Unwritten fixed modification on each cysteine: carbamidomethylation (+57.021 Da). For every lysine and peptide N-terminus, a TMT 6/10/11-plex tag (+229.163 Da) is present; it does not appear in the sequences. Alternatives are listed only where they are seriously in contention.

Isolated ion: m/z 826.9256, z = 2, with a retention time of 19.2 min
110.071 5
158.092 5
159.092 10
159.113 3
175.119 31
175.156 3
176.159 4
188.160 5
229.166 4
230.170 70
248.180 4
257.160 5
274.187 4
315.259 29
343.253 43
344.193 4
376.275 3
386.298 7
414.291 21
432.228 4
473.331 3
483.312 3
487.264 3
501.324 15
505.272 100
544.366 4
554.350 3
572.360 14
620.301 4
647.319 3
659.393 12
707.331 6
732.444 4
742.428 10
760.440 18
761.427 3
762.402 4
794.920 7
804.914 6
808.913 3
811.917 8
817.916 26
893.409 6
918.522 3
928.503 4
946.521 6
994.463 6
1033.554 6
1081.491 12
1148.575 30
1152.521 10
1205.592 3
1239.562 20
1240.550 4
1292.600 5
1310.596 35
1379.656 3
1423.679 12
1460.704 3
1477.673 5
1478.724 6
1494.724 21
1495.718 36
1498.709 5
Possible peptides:
* LASASTWSDGSSVR: secure
Modified residues: only the fixed ones; Calculated mass: 1651.8369 Da; Precursor mass error: -0.1 ppm; Intensity explained: 79%; Cleavages seen: 12 of 13; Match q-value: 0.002; Precursor neutral mass: 1651.837 Da; Order taken from the database: none
Ion assignments: 158.09 y1-NH3+, 159.09 imm W, 175.12 y1+, 230.17 intact tag, 257.16 y2-NH3+, 274.19 y2+, 315.26 a1+, 343.25 b1+, 344.19 y3-NH3+, 386.30 a2+, 414.29 b2+, 473.33 a3+, 483.31 b3-H2O+, 487.26 y5-H2O+, 501.32 b3+, 505.27 y5+, 544.37 a4+, 554.35 b4-H2O+, 572.36 b4+, 620.30 y6+, 659.39 b5+, 707.33 y7+, 732.44 a6+, 742.43 b6-H2O+, 760.44 b6+, 817.92 precursor-H2O++, 893.41 y8+, 918.52 a7+, 928.50 b7-H2O+, 946.52 b7+, 994.46 y9+, 1033.55 b8+, 1081.49 y10+, 1148.58 b9+, 1152.52 y11+, 1205.59 b10+, 1239.56 y12+, 1310.60 y13+, 1379.66 b12+, 1478.72 b13+

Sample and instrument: Sample species: Gallus gallus. Bursa ground in liquid nitrogen, TCA/acetone precipitation, SDS lysis, trypsin digestion, TMT labelling and pooling, high-pH reversed-phase fractionation into 6 fractions; nanoLC (EASY-nLC 1000) Q Exactive Plus DDA. Protein digestion was performed with trypsin. MS/MS on Q Exactive Plus, fragmentation by HCD.